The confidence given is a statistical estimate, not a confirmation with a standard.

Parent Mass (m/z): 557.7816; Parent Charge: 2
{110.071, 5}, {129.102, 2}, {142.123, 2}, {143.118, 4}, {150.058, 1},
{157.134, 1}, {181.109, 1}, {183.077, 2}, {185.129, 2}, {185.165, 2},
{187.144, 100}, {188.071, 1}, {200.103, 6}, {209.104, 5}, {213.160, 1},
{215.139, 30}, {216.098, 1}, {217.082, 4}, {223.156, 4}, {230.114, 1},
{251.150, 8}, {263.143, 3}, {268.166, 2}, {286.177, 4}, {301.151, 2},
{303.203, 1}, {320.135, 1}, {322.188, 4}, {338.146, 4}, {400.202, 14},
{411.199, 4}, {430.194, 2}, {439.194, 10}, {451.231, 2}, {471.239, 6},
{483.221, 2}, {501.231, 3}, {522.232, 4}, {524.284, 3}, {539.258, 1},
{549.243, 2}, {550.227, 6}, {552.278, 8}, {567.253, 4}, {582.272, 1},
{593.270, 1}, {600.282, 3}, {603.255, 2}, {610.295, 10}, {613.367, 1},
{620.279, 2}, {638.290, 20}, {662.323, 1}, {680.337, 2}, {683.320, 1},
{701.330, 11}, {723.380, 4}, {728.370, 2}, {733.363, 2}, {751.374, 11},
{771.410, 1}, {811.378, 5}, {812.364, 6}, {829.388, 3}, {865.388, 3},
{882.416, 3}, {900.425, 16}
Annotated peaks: y1+ +M 150.058; y2+ +I 263.143; y3+ +H 400.202; y4+ +A 471.239; y5+ +E 600.282; y6+ +T 701.330; y7+ +Q 829.388; y8+ +A 900.425; b2+ +TL 215.139; b3+ +A 286.177; y5-H2O+ 582.272; y6-H2O+ 683.320; y7-H2O+ 811.378; y7-NH3+ 812.364; y8-H2O+ 882.416; b3-H2O+ 268.166; a2+ 187.144; int LA-CO 157.134; int AH-CO 181.109; int LA 185.129; int AQ 200.103; int AH 209.104; int HI-CO 223.156; int QT 230.114; int HI 251.150; int AQT 301.151; int EAH-H2O 320.135; int AHI 322.188; int EAH 338.146; int AQTE 430.194; int TEAH 439.194; int EAHI 451.231; imm H 110.071
Potential peptides:
- TLAQTEAHIM - high
Chemical formula: C47H79N13O16S; Calculated monoisotopic mass: 1113.5488 Da; Mass error: -0.2 ppm; Share of listed intensity explained: 69%; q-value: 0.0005; Taxon: Caenorhabditis elegans

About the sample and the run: Origin (species): Caenorhabditis elegans. Proteins were subjected to digestion with chymotrypsin.